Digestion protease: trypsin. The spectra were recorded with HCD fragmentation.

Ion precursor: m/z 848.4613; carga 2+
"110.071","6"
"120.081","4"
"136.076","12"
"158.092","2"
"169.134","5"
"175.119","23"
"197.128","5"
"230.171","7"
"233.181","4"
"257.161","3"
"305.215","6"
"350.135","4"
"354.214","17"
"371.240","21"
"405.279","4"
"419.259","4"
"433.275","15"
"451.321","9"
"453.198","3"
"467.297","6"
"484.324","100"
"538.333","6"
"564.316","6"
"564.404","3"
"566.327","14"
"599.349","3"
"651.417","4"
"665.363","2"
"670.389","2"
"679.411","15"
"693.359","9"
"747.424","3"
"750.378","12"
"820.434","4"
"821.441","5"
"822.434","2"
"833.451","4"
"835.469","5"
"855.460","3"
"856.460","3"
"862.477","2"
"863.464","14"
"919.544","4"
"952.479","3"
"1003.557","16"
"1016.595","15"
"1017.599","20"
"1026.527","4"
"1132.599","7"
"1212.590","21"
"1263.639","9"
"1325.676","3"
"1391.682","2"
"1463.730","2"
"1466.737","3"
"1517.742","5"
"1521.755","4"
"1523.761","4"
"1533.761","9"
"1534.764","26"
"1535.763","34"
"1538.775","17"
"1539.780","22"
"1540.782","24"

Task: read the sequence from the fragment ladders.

At charge 2+, a precursor m/z of 848.4613 gives a neutral mass of 1694.908 Da.

y ions read from the C-terminal end; the starting point is water plus a proton (19.018):
y1 175.119: +156.101 = R
y3 371.240: +196.121 = a mass that would fit P + V
y4 484.324: +113.084 = L/I
y5 599.349: +115.025 = D
y6 670.389: +71.040 = A
y7 833.451: +163.062 = Y
y9 1003.557: +170.106 = a mass that would fit A + V, or G + L/I
y10 1132.599: +129.042 = E
y11 1263.639: +131.040 = M
What remains between the final y ion and the whole peptide (MH+)? 432.28 = Q with the terminal +304.21

With a proton (1.007) as the starting point, the b ladder from the N-terminus reads:
b1 433.275: +432.268 = Q with the terminal +304.21
b2 564.316: +131.041 = M
b3 693.359: +129.043 = E
b4 750.378: +57.019 = G
b5 863.464: +113.086 = L/I
b6 1026.527: +163.063 = Y
b ion 1212.590: +186.063 = a mass that would fit W, or A + D, or E + G
b ion 1325.676: +113.086 = L/I
Delta (MH+ - H2O - last b): 352.23 = a gap, left open

Result: [TMTpro]-QMEGLYADL[196.121]R, incomplete where a mass is shown. L = Leu or Ile.

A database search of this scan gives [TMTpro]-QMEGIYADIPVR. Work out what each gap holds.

PV accounts for the 196.121 gap (calc. 196.121).
The peptide's calculated mass is 1694.899 Da.

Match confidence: high
Matched peaks: 136.076: Y immonium; 158.092: y1-17; 169.134: internal PV-28; 175.119: y1; 197.128: internal PV; 257.161: y2-17; 305.215: intact tag; 350.135: internal YAD; 354.214: y3-17; 371.240: y3; 405.279: a1; 433.275: b1; 467.297: y4-17; 484.324: y4; 564.316: b2; 599.349: y5; 665.363: a3; 670.389: y6; 693.359: b3; 750.378: b4; 833.451: y7; 835.469: a5; 863.464: b5; 1003.557: y9; 1026.527: b6; 1132.599: y10; 1212.590: b8; 1263.639: y11; 1325.676: b9
Likely co-fragmented peptide: [TMTpro]-GGFLPPEEIK[TMTpro], charge 2, m/z 848.01; its peaks: 419.259: b2; 451.321: y1; 564.404: y2; 566.327: b3; 679.411: b4; 919.544: y5; 1016.595: y6